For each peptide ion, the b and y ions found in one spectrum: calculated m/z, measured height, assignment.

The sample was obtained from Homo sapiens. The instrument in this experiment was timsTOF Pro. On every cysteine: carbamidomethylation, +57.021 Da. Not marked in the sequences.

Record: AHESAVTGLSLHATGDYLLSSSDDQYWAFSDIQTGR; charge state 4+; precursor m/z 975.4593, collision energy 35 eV
* [333.188, 51.2] y3
* [338.146, 73.2] b3
* [461.247, 54.3] y4
* [462.233, 20.5] y8++
* [497.751, 71.6] y9++
* [574.331, 47.2] y5
* [590.791, 71.6] y10++
* [595.283, 61.4] b6
* [602.309, 71.6] b12++
* [637.828, 87.4] b13++
* [672.323, 96.0] y11++
* [688.352, 68.5] b14++
* [689.358, 31.5] y6
* [696.331, 33.9] b7
* [716.863, 59.9] b15++
* [774.376, 52.0] b16++
* [776.390, 100.0] y7
* [855.908, 61.4] b17++
* [866.437, 40.9] b9
* [912.450, 84.2] b18++
* [923.458, 33.9] y8
* [968.992, 24.4] b19++
* [994.495, 68.5] y9
* [1012.508, 73.2] b20++
* [1056.024, 54.3] b21++
* [1099.540, 52.7] b22++
* [1180.575, 52.0] y10
* [1214.567, 8.7] b24++
* [1278.596, 45.7] b25++
* [1343.638, 44.9] y11
* [1360.128, 66.2] b26++

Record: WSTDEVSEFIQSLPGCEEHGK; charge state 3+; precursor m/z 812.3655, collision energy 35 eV
* [274.119, 25.2] b2
* [341.193, 32.5] y3
* [375.166, 25.6] b3
* [457.195, 100.0] y8++
* [470.236, 28.1] y4
* [490.193, 36.3] b4
* [513.737, 12.6] y9++
* [599.278, 16.4] y5
* [619.236, 25.9] b5
* [621.283, 49.2] y11++
* [677.825, 30.6] y12++
* [718.304, 19.2] b6
* [751.359, 28.7] y13++
* [759.309, 22.1] y6
* [805.336, 9.1] b7
* [815.880, 27.8] y14++
* [816.331, 18.3] y7
* [859.396, 26.2] y15++
* [908.930, 21.1] y16++
* [913.383, 87.4] y8
* [934.379, 16.4] b8
* [973.452, 44.5] y17++
* [1026.467, 26.8] y9
* [1030.965, 15.8] y18++
* [1081.447, 29.7] b9
* [1081.489, 18.9] y19++
* [1113.499, 15.8] y10
* [1116.481, 24.3] b19++
* [1125.005, 32.5] y20++
* [1241.558, 16.4] y11
* [1354.642, 13.6] y12
* [1501.710, 5.7] y13

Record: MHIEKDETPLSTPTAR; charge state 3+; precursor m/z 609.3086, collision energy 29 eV
* [377.681, 47.0] b6++
* [382.191, 29.5] b3
* [421.740, 37.3] y8++
* [444.257, 63.6] y4
* [492.726, 44.2] b8++
* [511.233, 24.9] b4
* [541.253, 21.7] b9++
* [545.304, 61.8] y5
* [632.336, 100.0] y6
* [754.355, 23.0] b6
* [779.410, 46.5] y14++
* [842.473, 27.2] y8
* [883.398, 30.4] b7
* [1187.590, 13.4] y11
* [1194.582, 18.0] b10

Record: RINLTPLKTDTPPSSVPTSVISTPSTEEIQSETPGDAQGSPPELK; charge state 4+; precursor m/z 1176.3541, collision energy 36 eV
* [486.292, 83.7] y4
* [583.345, 79.3] y5
* [598.301, 100.0] y12++
* [648.825, 45.7] y13++
* [727.398, 65.2] y7
* [877.434, 85.9] y17++
* [1195.595, 28.3] y12

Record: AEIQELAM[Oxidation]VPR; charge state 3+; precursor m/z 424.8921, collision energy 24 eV
* [272.172, 68.7] y2
* [371.240, 70.5] y3
* [442.230, 81.7] b4
* [480.253, 87.8] y8++
* [518.276, 87.0] y4
* [571.272, 54.8] b5
* [589.313, 100.0] y5
* [702.397, 46.1] y6
* [831.439, 84.3] y7
* [902.429, 42.6] b8